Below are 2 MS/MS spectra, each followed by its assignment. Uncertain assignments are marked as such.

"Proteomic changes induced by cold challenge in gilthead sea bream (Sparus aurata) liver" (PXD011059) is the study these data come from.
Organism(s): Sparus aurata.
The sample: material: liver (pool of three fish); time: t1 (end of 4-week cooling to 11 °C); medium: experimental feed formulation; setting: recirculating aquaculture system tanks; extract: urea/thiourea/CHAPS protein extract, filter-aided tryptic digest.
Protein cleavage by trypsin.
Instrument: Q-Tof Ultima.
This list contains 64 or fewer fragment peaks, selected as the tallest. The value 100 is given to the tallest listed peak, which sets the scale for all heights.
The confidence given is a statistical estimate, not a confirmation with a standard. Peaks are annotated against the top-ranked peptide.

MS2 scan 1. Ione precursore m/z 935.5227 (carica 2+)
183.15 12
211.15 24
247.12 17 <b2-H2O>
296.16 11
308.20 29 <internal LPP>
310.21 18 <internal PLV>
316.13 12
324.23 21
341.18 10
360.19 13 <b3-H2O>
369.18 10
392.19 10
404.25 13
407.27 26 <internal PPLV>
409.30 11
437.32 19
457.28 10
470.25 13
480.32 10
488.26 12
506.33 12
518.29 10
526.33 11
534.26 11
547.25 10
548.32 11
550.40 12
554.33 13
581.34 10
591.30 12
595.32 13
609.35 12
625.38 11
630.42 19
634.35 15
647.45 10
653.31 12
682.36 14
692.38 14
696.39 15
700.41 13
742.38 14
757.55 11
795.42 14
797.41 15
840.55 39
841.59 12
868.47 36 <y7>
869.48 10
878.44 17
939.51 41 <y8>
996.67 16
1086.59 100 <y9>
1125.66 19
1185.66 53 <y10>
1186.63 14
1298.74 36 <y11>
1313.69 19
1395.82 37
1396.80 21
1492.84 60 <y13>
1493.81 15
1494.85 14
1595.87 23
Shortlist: {"YTLPPLVFAAYQLAFR": "fairly high, 90%"}
PTMs: none | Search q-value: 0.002

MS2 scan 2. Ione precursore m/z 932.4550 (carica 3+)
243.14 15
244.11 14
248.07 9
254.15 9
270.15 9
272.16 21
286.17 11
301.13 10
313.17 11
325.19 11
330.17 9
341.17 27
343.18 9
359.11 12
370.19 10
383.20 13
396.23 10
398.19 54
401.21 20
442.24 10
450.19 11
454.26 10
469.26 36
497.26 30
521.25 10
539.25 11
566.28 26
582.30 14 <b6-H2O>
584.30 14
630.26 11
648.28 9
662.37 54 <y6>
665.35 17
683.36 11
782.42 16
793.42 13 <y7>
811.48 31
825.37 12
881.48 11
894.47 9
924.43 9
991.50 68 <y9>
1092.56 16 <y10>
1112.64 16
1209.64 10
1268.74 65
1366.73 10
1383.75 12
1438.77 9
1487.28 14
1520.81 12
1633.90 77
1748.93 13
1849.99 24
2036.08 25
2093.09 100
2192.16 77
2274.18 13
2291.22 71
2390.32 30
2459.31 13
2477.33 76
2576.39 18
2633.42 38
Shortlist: {"AGAWTLVGIVSWGSGTC[+57.0215]TPTMPGVYAR": "low, 60%", "other": "low, 40%"}